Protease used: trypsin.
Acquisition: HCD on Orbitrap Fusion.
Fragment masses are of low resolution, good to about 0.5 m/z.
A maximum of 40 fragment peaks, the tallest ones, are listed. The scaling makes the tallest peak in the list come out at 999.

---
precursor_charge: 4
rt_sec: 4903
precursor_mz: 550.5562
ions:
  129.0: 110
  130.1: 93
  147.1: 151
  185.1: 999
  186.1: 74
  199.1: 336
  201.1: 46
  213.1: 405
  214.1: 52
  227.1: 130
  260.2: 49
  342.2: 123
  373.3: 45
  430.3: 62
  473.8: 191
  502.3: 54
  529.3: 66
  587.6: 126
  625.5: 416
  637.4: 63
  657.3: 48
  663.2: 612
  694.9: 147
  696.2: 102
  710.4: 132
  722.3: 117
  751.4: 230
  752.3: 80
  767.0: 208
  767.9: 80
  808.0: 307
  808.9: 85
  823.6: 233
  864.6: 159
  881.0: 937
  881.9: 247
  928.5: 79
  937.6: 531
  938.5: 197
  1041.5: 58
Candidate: LVILDILSRDDSHGYELIK, 99%
Monoisotopic mass: 2198.1947 Da | Share of listed intensity explained: 63% | Cleavages seen: 12 of 18 | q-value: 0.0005 | Precursor neutral mass: 2198.196 Da | Order not shown by the fragments: L1-V2, S8-S12, G14-Y15
Ions assigned: a2+ = 185.1 | y15++ = 881.0 | y17+++ = 663.2 | y16++ = 937.6 | y16+++ = 625.5 | b2+ = 213.1 | y14++ = 823.6 | y13++ = 767.0 | y1+ = 147.1 | y12++ = 710.4 | y15+++ = 587.6 | y6+ = 722.3 | y1-H2O+ = 129.0 | y7++ = 430.3 | y4+ = 502.3 | y2+ = 260.2 | y3+ = 373.3